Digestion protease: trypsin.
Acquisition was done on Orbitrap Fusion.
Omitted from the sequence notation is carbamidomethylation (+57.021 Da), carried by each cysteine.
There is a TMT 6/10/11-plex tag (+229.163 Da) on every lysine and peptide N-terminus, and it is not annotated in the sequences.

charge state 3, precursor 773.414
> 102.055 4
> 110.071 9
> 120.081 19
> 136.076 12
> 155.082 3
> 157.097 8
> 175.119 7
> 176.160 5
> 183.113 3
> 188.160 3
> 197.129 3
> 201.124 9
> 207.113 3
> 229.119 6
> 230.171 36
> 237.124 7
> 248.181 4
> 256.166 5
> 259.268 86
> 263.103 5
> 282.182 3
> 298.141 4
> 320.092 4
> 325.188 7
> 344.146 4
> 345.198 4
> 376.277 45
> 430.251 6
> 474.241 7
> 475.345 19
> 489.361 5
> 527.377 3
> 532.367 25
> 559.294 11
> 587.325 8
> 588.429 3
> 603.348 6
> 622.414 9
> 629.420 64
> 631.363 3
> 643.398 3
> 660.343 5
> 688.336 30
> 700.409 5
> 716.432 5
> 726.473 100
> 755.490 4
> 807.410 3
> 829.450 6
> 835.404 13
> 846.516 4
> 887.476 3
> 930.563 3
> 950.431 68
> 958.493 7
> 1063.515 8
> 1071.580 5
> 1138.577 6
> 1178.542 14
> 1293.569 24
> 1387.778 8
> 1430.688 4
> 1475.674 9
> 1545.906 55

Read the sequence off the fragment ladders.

The 3+ precursor at m/z 773.414 corresponds to a neutral mass of 2317.220 Da.

y series read C-terminus first; origin at water plus a proton (19.018):
y1 376.277: +357.259 = K(+229.16)
y2 475.345: +99.068 = V
y3 532.367: +57.022 = G
y4 629.420: +97.053 = P
y5 726.473: +97.053 = P
Mass difference, last y ion to MH+: 1591.75 = a stretch of undetermined residues

b series (read from the N-terminus; start 1.007, a proton):
b2 430.251: +429.244 = possibly A + E, after taking off the terminal +229.16 (order not shown)
b3 559.294: +129.043 = E
b4 688.336: +129.042 = E
b5 835.404: +147.068 = F
b6 950.431: +115.027 = D
b7 1063.515: +113.084 = L/I
b8 1178.542: +115.027 = a mass that would fit D
b9 1293.569: +115.027 = D

b 1293.569 plus y 726.473 differs from the neutral mass plus two protons by 299.19 = a stretch of undetermined residues

Together the steps give {429.244}EEFDL{115.027}D{299.19}PPGVK, with each open stretch written as its mass. Mass does not tell L from I, so L stands for either.

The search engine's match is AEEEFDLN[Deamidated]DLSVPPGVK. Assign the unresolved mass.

429.244 Da is [TMT6plex]-AE, whose residues add up to 429.243.
115.027 Da is N[Deamidated], whose residues add up to 115.027.
299.19 Da is LSV, whose residues add up to 299.185.
Whole peptide: calculated 2317.210 Da, measured 2317.220.

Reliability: almost certain, 99%
Matched peaks: 726.473 y5 | 950.431 b6 | 629.420 y4 | 376.277 y1 | 230.171 intact tag | 688.336 b4 | 532.367 y3 | 1293.569 b9 | 475.345 y2 | 120.081 imm. F | 1178.542 b8 | 835.404 b5 | 559.294 b3 | 201.124 int LS | 1475.674 b11-H2O | 1063.515 b7 | 157.097 int GV | 229.119 int DL | 430.251 b2 | 660.343 a4 | 263.103 int FD | 102.055 imm. E | 344.146 int DLN[Deamidated] | 183.113 int LS-H2O | 807.410 a5 | 155.082 int PG | 197.129 int VP